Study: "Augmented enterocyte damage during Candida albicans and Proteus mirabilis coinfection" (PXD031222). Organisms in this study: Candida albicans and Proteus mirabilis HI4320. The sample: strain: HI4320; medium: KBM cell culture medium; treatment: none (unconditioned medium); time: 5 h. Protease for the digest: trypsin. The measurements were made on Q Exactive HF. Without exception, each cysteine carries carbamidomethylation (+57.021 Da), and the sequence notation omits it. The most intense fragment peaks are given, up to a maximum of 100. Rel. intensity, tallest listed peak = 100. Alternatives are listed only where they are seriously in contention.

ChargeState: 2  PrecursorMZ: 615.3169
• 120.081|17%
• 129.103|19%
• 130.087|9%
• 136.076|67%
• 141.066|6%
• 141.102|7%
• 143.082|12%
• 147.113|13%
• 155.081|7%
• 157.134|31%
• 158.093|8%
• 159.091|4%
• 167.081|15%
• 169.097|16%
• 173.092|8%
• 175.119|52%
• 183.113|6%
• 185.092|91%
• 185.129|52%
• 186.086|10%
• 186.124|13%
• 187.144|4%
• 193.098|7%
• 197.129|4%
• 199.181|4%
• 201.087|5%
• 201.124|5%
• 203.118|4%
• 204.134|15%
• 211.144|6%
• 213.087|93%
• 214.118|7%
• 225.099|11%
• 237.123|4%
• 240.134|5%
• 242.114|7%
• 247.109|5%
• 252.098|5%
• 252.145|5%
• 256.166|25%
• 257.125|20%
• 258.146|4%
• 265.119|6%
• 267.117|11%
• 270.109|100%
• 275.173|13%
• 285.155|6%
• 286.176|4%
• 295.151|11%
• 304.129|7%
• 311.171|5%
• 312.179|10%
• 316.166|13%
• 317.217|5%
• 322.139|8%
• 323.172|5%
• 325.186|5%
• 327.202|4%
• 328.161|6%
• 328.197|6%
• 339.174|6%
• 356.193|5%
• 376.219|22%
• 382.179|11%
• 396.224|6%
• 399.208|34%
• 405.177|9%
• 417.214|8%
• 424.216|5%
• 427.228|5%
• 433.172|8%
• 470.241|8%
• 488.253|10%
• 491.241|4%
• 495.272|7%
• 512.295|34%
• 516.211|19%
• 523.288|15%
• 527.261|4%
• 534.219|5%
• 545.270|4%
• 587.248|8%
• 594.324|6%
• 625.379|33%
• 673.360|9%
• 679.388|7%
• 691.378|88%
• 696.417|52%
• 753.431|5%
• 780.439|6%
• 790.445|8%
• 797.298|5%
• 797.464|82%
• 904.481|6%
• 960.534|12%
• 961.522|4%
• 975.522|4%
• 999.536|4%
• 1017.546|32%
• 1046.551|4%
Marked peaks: 175.119 y1; 312.179 y2; 399.208 y3; 512.295 y4; 625.379 y5; 696.417 y6; 797.464 y7; 960.534 y8; 1017.546 y9; 213.087 b2; 270.109 b3; 433.172 b4; 534.219 b5; 158.093 y1-NH3; 295.151 y2-NH3; 495.272 y4-NH3; 679.388 y6-NH3; 780.439 y7-NH3; 999.536 y9-H2O; 252.098 b3-H2O; 516.211 b5-H2O; 587.248 b6-H2O; 185.092 a2; 242.114 a3; 405.177 a4; 155.081 internal TA-H2O; 157.134 internal AI-CO; 173.092 internal TA; 183.113 internal IS-H2O; 185.129 internal AI; 201.124 internal IS; 225.099 internal SH; 237.123 internal YT-CO; 247.109 internal YT-H2O; 265.119 internal YT; 286.176 internal TAI; 304.129 internal GYT-H2O; 322.139 internal GYT; 136.076 imm Y
Peptide candidates:
- (+26)-DAGYTAIISHR [good, 85%]
- anything else [speculative, 15%]
Mods: an acetaldehyde adduct on the N-terminus | Calculated mass: 1228.6200 Da | Intensity explained: 62% | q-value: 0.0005 | Protein match: Enolase (eno, B4EUF7) | Protein positions: 362-372 | Measured neutral mass: 1228.619 Da